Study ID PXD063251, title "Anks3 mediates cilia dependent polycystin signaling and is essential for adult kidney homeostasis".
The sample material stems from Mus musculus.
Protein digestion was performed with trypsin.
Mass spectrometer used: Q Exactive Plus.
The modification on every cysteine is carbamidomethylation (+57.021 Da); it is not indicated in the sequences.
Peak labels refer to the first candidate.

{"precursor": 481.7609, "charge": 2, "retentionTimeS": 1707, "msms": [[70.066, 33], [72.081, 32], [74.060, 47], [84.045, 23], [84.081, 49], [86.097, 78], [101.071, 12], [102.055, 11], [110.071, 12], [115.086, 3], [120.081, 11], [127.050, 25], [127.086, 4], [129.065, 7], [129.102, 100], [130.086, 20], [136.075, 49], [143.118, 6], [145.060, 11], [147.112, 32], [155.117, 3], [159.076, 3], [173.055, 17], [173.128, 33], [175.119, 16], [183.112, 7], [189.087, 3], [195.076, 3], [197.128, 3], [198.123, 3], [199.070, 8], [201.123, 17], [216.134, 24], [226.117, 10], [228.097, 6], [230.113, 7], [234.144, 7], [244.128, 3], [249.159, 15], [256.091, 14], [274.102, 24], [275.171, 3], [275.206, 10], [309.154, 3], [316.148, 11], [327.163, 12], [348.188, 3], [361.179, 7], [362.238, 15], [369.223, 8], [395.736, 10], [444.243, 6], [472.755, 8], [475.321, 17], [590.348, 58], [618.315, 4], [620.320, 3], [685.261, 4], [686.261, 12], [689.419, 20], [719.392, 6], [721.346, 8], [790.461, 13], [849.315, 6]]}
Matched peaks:
ion	m/z
imm V	72.081
imm T	74.060
imm K-NH3	84.081
imm L/I	86.097
y1-H2O+	129.102
y1-NH3+	130.086
a2+	145.060
y1+	147.112
b2+	173.055
b3-H2O+	256.091
b3+	274.102
y2+	275.206
int(DTV)	316.148
y3+	362.238
y7++	395.736
y8-H2O++	444.243
parent-H2O++	472.755
y4+	475.321
y5+	590.348
y6+	689.419
y7+	790.461
Candidate: GDTVDLSKK (prob. 99%)
Mods: none | Formula: C40H71N11O16 | Theoretical neutral mass: 961.5080 Da | Precursor mass error: -0.8 ppm | Explained intensity: 57% | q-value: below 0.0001 | Source protein: Alpha-N-acetylglucosaminidase (Naglu, O88325) | Position in protein: 719-727 | Precursor neutral mass: 961.507 Da